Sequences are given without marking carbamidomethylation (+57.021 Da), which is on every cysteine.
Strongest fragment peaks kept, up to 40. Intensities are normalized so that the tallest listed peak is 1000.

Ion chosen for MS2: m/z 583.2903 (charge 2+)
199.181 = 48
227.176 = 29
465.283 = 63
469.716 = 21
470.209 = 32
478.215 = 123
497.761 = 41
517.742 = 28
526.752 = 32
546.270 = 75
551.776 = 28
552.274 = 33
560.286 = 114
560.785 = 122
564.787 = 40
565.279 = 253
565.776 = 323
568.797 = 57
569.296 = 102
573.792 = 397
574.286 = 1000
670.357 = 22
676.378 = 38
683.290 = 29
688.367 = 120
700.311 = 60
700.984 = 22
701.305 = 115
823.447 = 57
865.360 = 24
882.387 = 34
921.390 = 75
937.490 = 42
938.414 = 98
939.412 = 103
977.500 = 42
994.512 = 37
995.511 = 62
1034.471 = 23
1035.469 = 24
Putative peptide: IIQEYQDEK, 85%
Mods: none; Calculated monoisotopic mass: 1164.5663 Da; Share of listed intensity explained: 35%; Bond coverage: 2 of 8; Protein: Glutamine--fructose-6-phosphate aminotransferase [isomerizing] (CV021_07850, A0A7Z1N312); Location: 116-124; Residues the ladder does not order: Q3-K9
Identified fragments:
939.412,y7+
470.209,y7++
526.752,y8++
227.176,b2+
921.390,y7-H2O+
1034.471,y8-H2O+
1035.469,y8-NH3+
517.742,y8-H2O++
199.181,a2+
574.286,precursor-H2O++

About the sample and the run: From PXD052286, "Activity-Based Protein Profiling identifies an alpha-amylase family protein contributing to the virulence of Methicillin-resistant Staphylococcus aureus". The specimen is from Staphylococcus aureus. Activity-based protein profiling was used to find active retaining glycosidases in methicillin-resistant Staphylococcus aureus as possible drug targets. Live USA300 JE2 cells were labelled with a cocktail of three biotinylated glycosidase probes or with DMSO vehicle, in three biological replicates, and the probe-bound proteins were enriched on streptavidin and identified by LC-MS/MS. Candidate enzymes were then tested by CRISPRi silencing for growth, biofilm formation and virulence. Sample conditions: strain: USA300 JE2; material: cells; medium: tryptic soy agar with 100 mM MgCl2; time: 24 h growth; extract: streptavidin enrichment of probe-labelled proteins. Protease: trypsin. Fragmentation: CID; instrument: LTQ Orbitrap.